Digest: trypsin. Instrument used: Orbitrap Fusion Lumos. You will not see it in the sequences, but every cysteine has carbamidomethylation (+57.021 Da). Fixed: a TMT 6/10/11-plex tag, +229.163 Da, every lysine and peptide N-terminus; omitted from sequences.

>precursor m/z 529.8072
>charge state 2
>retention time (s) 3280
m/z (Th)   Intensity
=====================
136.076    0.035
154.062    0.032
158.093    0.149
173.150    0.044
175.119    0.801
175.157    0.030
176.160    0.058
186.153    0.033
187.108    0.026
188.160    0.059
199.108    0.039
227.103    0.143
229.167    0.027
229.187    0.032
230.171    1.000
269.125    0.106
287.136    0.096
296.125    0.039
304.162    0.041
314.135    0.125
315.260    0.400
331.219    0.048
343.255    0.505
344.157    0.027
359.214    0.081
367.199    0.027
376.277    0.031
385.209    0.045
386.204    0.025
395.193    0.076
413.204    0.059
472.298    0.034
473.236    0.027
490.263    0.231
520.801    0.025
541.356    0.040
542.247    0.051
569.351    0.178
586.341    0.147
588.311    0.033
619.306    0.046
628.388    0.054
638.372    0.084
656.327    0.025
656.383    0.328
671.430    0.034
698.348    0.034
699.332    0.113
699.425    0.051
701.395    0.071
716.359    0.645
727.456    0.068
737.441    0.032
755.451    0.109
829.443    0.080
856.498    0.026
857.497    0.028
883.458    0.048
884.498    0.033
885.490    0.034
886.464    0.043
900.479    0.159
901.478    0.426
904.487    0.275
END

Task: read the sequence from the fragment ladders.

The precursor at m/z 529.8072, charge 2+, has a neutral mass of 1057.600 Da.

y-ion ladder, read starting at the C-terminus, from H2O plus a proton (19.018):
y1 175.119: +156.101 = R
y2 304.162: +129.043 = E
y4 490.263: +186.101 = possibly S + V
y5 619.306: +129.043 = E
y6 716.359: +97.053 = P
Whole peptide (MH+) minus the last y ion: 342.25 = L/I with the terminal +229.16

Reading from the N-terminal end, the b series starts at a proton (1.007):
b1 343.255: +342.248 = L/I with the terminal +229.16
b3 569.351: +226.096 = possibly E + P
b4 656.383: +87.032 = S
b5 755.451: +99.068 = V
b6 884.498: +129.047 = E
Spacing between the final b ion and MH+ minus water: 156.10 = R

Answer: the peptide is LPESVER, with calculated mass 1057.597 Da. Note that the steps do not separate L from I.

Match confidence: almost certain, 99%
Matched peaks: 230.171 intact tag, 175.119 y1, 716.359 y6, 343.255 b1, 315.260 a1, 656.383 b4, 490.263 y4, 569.351 b3, 158.093 y1-NH3, 227.103 internal PE, 314.135 internal PES, 699.332 y6-NH3, 755.451 b5, 287.136 y2-NH3, 638.372 b4-H2O, 727.456 a5, 413.204 internal PESV, 628.388 a4, 542.247 internal PESVE, 619.306 y5, 304.162 y2, 541.356 a3, 296.125 internal PES-H2O, 199.108 internal PE-CO, 698.348 y6-H2O, 884.498 b6, 737.441 b5-H2O, 857.497 a6 M+1, 473.236 y4-NH3, 187.108 internal SV, 856.498 a6, 386.204 y3-NH3, 520.801 prec-H2O++
Probably mixed in: ELNDLAR (2+), giving 472.298 b2, 586.341 b3, 588.311 y5, 701.395 y6, 885.490 b6